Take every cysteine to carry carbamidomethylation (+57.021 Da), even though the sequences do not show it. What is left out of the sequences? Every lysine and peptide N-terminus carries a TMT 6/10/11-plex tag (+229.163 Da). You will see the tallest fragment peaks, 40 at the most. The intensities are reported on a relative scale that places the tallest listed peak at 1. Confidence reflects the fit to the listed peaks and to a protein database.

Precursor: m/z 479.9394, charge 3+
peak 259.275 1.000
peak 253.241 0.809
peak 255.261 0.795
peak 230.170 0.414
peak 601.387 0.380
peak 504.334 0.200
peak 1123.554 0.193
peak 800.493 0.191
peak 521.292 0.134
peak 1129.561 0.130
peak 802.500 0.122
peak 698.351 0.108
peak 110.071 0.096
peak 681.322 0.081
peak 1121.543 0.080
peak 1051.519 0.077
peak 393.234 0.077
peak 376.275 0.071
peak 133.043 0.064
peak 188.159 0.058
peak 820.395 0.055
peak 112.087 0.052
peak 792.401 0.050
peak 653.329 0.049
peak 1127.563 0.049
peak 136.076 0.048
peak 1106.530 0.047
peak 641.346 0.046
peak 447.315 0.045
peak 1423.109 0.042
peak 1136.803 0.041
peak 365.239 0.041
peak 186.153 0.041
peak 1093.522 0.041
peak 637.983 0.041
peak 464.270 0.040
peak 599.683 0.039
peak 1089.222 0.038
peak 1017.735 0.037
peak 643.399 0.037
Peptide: YAGCRPGAK, probability 0.99
Mods: only the fixed ones; Elemental formula: C57[13C]8H106N16[15N]2O16S; Calculated monoisotopic mass: 1436.7964 Da; Error: -0.0 ppm; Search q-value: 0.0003; Taxon: Mytilus galloprovincialis
Peak annotations: imm. R-NH3 (112.087), imm. C(cam) (133.043), imm. Y (136.076), tag ion (230.170), a1 (365.239), y1 (376.275), b1 (393.234), y2 (447.315), b2 (464.270), y3 (504.334), b3 (521.292), y4 (601.387), a4 (653.329), b4 (681.322), b5-NH3 (820.395)

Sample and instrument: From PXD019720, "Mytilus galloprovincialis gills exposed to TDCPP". The sample comes from Mytilus galloprovincialis. Recorded for this sample: run type: fraction series; material: gills; mixed conditions: control, solvent control (acetone) and TDCPP 10 µg/L at 7 and 28 days; extract: high pH reversed-phase peptide fraction; fraction: fraction 6. The peptides result from digestion with trypsin. MS used: LTQ Orbitrap Elite.